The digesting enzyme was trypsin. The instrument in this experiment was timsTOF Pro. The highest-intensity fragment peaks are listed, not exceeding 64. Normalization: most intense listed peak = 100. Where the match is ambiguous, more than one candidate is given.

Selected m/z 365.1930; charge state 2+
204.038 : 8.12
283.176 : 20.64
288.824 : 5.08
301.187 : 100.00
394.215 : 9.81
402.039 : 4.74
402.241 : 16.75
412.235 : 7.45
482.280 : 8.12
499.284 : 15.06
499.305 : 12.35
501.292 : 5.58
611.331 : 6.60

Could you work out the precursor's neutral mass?
Take the m/z, subtract 1.00728, multiply what remains by 2, and you get 728.371 Da.

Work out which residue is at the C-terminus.
Lysine, i.e. K.

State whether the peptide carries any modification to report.
The answer is no.

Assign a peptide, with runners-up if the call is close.
TEPTPGK 0.95

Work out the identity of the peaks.
mz,ion
301.19,y3
402.24,y4
499.28,y5
283.18,y3-H2O

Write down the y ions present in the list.
y3, y4 and y5.